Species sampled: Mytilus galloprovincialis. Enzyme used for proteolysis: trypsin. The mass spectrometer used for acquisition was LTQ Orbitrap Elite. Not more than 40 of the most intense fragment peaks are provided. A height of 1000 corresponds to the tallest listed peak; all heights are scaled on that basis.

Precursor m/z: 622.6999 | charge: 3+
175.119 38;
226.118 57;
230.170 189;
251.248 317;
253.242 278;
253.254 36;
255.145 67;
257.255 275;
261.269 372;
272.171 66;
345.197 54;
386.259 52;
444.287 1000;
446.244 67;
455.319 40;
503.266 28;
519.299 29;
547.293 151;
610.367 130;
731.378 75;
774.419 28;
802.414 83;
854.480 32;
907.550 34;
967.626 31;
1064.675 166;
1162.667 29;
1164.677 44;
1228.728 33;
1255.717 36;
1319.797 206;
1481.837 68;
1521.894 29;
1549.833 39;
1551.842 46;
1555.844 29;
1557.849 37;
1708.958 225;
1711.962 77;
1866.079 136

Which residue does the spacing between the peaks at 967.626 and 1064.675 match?
Spacing 97.049 -> proline (P), residue mass 97.053.

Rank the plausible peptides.
[TMT6plex]-DTTPSAPK[TMT6plex]PQIPR
P(correct): 99%

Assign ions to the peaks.
1319.797 y10+
230.170 whole tag
1064.675 y7+
547.293 b3+
1866.079 parent+
610.367 y5+
802.414 b6+
731.378 b5+
1481.837 b10+
255.145 y2-NH3+
446.244 b2+
272.171 y2+
345.197 b1+
175.119 y1+
967.626 y6+
1521.894 y12+
519.299 a3+
774.419 a6+

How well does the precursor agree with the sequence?
m/z calculated: 622.6998. Resulting error: +0.1 ppm.

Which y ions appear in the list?
y1, y2, y5, y6, y7, y10 and y12.

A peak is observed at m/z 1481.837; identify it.
Peak m/z 1481.837 -> b10+: the first 10 residues (DTTPSAPKPQ), charge 1+.

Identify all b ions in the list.
b1, b2, b3, b5, b6 and b10.